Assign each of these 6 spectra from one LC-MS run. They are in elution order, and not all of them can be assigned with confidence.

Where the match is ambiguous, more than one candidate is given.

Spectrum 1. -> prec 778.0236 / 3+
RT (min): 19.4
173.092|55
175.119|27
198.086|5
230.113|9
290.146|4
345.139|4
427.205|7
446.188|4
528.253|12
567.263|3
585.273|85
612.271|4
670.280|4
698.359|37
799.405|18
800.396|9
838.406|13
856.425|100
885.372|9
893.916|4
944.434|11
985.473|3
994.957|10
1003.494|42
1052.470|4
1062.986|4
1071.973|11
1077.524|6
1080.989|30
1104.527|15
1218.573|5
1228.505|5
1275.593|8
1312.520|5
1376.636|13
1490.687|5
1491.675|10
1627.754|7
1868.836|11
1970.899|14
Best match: TAGNTTGTHN(+0.98)TGNTFGTIGTHDR, moderate, 65%; TAGN(+0.98)TTGTHNTGNTFGTIGTHDR, very weak, 20%; none of these, very weak, 15%
What each peak is for the first candidate:
175.12: y1
290.15: y2
427.21: y3
528.25: y4
585.27: y5
698.36: y6
799.41: y7
856.43: y8
1003.49: y9
1104.53: y10
1218.57: y11
1275.59: y12
1376.64: y13
1491.68: y14
893.92: y17^2
944.43: y18^2
994.96: y19^2
173.09: b2
230.11: b3
1228.51: b13
567.26: y5-18
838.41: y8-18
985.47: y9-18
1970.90: y19-18
1071.97: y21-17^2
1312.52: b14-17

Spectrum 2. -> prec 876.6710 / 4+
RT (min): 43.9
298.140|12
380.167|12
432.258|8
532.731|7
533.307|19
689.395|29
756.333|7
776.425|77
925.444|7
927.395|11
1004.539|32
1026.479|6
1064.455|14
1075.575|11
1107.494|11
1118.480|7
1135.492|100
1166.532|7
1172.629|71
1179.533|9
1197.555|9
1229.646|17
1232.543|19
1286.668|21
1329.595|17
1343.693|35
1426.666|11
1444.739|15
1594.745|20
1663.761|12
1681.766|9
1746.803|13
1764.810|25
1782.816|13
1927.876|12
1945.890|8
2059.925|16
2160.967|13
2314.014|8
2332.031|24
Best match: NQHPTDAYHAPPPPASTYNTGGGPAEVSGVTSGIR, very strong, 99%
Modified residues: none; Calculated monoisotopic mass: 3502.6502 Da; Mass error: +1.3 ppm; Cleavages seen: 21 of 34
What each peak is:
432.26: y4
533.31: y5
689.40: y7
776.43: y8
1004.54: y10
1075.58: y11
1172.63: y12
1229.65: y13
1286.67: y14
1343.69: y15
1444.74: y16
380.17: b3
927.40: b8
1064.46: b9
532.73: b9^2
1135.49: b10
1232.54: b11
1329.60: b12
1594.75: b15
1681.77: b16
1782.82: b17
1945.89: b18
2059.93: b19
2160.97: b20
2332.03: b23
1166.53: b23^2
1663.76: b16-18
1764.81: b17-18
1927.88: b18-18
2314.01: b23-18
1107.49: a10
298.14: int. PAE

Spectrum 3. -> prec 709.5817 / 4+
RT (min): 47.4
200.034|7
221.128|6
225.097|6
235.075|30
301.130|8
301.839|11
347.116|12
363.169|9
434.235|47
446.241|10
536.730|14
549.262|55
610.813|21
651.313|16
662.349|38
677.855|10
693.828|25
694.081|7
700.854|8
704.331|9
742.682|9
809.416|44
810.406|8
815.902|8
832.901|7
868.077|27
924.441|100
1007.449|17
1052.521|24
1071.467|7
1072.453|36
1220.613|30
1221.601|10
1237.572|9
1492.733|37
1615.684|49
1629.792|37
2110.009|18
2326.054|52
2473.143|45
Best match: SM(+15.99)KFTDGFM(+31.99)IHSGQPAKDFIDSATR, moderate, 80%; none of these, very weak, 20%
What each peak is:
434.24: y4
549.26: y5
662.35: y6
809.42: y7
924.44: y8
1052.52: y9
1220.61: y11
610.81: y11^2
1492.73: y14
1629.79: y15
2110.01: y19
2326.05: y21
2473.14: y22
235.08: b2
363.17: b3
1615.68: b14
446.24: b4-64
225.10: int. HS

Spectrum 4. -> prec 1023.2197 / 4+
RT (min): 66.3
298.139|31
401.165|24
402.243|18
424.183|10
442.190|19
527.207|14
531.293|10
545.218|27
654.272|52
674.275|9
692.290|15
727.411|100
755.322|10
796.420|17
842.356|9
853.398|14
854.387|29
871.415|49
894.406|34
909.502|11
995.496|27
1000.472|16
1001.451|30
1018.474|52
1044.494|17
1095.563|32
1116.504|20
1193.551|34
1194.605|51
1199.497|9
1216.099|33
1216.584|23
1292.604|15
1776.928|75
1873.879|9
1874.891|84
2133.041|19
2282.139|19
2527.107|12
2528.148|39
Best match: IEANQDTVFPTSDGSPEAGSPDPDAGNKVGEIS(+79.97)PVEQVR, strong, 90%
Modified residues: phosphorylation on S33; Calculated monoisotopic mass: 4088.8488 Da; Mass error: +0.2 ppm; Cleavages seen: 11 of 38
What each peak is:
402.24: y3
531.29: y4
727.41: y6
894.41: y7
1193.55: y10
1292.60: y11
1874.89: y17
2528.15: y24
871.42: b8
1018.47: b9
1216.58: b11
796.42: y7-98
909.50: y8-98
1095.56: y10-98
1776.93: y17-98
2133.04: y21-98
654.27: b6-17
755.32: b7-17
853.40: b8-18
854.39: b8-17
1000.47: b9-18
1001.45: b9-17
298.14: int. PEA
401.17: int. PTSD
442.19: int. PEAGS
545.22: int. PTSDGS

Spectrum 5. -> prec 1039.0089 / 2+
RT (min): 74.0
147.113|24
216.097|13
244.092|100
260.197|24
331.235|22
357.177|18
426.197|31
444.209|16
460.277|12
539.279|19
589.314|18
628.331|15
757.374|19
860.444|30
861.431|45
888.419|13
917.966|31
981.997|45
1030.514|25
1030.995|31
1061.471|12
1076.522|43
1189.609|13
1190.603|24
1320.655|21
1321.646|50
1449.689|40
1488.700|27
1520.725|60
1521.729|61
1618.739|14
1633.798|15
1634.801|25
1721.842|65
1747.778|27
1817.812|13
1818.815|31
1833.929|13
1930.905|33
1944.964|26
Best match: N(+0.98)QISLAEMITDRDEEALK, moderate, 80%; NQ(+0.98)ISLAEMITDRDEEALK, very weak, 20%
What each peak is for the first candidate:
147.11: y1
260.20: y2
331.24: y3
460.28: y4
589.31: y5
860.44: y7
1076.52: y9
1189.61: y10
1320.66: y11
1449.69: y12
1520.73: y13
1633.80: y14
1833.93: y16
244.09: b2
357.18: b3
444.21: b4
628.33: b6
757.37: b7
888.42: b8
1488.70: b13
1817.81: b16
1930.91: b17
1944.96: y17-17
426.20: b4-18
539.28: b5-18
216.10: a2
1521.73: y13 isotope
1634.80: y14 isotope

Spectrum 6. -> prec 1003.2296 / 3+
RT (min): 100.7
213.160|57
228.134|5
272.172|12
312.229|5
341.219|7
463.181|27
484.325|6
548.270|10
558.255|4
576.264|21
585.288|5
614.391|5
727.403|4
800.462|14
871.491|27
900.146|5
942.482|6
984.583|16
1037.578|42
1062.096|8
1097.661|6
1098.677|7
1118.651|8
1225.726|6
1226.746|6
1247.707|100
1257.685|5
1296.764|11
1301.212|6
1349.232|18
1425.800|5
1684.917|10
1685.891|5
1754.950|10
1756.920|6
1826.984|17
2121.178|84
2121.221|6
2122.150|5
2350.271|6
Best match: VLVPSYDLPVVAAGW(+15.99)QAQLIAGELTKPR, very weak, 35%; none of these, moderate, 65%
What each peak is:
272.17: y2
800.46: y7
871.49: y8
984.58: y9
1097.66: y10
1225.73: y11
1296.76: y12
1754.95: y16
2121.18: y20
213.16: b2
312.23: b3
341.22: int. VVAA
463.18: int. PSYD
576.26: int. PSYDL

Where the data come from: The sample originates from Sordaria macrospora. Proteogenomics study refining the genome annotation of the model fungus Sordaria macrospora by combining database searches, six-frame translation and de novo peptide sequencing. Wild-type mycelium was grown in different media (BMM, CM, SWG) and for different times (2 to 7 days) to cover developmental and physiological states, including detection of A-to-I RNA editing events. Conditions of this sample: strain: R19027 (wild type); genotype: wild type; genome: PRJNA391581; material: mycelium; time: 7 days; medium: BMM liquid medium; method: trypsin digestion, pH 8. Protein cleavage by trypsin.